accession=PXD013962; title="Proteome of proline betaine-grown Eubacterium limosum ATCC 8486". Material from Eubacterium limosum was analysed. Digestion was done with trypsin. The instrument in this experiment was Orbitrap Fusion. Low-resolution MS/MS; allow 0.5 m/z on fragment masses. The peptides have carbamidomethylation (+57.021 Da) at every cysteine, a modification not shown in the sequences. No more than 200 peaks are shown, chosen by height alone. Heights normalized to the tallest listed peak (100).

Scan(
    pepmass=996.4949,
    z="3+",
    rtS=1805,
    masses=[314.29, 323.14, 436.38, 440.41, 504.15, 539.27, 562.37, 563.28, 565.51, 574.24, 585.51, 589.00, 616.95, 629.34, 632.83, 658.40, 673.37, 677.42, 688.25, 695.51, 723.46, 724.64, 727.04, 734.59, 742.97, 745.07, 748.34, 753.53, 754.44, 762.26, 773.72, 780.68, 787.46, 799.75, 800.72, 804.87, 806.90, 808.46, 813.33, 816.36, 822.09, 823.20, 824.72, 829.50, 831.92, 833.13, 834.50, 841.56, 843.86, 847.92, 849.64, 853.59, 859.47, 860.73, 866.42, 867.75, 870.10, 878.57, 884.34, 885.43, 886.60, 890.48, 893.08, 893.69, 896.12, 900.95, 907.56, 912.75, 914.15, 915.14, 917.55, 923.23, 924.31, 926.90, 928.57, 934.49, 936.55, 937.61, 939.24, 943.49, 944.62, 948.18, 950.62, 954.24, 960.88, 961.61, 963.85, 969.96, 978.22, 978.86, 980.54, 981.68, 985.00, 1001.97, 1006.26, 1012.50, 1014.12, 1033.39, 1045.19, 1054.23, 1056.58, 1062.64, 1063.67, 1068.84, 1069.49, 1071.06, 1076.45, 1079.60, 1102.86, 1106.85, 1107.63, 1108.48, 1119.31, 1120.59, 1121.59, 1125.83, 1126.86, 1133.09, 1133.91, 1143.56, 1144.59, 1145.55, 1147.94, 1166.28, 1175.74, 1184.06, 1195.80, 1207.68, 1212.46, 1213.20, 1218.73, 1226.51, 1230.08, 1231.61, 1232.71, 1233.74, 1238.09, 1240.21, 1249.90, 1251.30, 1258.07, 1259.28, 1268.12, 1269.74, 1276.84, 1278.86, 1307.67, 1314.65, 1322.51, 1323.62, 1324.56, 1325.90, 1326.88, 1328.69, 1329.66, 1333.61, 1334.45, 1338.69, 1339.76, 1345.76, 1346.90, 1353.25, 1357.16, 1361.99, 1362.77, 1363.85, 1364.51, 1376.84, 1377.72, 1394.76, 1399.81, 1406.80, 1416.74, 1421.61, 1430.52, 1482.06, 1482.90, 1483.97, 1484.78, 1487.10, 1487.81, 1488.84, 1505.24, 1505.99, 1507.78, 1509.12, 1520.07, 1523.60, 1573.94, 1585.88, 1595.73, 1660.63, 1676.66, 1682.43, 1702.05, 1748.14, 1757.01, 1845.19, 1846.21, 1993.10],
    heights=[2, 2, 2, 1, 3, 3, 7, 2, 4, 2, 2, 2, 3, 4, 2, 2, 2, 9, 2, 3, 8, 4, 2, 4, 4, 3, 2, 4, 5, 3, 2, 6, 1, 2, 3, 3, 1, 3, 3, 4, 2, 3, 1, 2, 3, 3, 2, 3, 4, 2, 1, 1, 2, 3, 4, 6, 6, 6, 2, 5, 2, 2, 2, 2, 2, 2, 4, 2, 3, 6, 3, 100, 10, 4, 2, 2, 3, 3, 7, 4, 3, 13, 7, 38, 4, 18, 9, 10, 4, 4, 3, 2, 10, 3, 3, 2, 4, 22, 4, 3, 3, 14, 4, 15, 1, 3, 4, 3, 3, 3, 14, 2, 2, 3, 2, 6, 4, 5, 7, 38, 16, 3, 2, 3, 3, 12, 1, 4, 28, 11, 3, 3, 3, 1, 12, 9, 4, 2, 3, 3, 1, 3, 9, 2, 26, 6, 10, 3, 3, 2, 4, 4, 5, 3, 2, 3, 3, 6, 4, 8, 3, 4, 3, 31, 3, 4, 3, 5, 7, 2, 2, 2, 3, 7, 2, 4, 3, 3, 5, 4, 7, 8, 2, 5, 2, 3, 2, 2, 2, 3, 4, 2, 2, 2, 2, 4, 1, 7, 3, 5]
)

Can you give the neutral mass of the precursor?
M = (m/z − 1.00728) × 3 = 2986.463 Da.

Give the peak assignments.
y5 562.37
y6 677.42
y7 748.34
y9 961.61
y10 1062.64
y11 1175.74
y12 1232.71
y13 1345.76
y14 1416.74
y18++ 923.23
y20++ 1033.39
y21++ 1068.84
y22++ 1133.09
y23++ 1184.06
y24++ 1212.46
y25++ 1276.84
y27++ 1361.99
y28+++ 954.24
b5 436.38
b8 723.46
b11 980.54
b12 1143.56
b15 1484.78
b20++ 963.85
b22++ 1071.06
b23++ 1120.59
b28++ 1357.16
y3-H2O 314.29
b29+++ or y28-H2O+++ 948.18
y25-NH3++ or y25-H2O++ 1268.12
y5 iso1 563.28
b8 iso1 724.64
y10 iso1 1063.67
b12 iso1 1144.59
y12 iso1 1233.74
y13 iso1 1346.90

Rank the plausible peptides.
GAHGIEGTEAGYPPFSALGITNVADETGKK, confident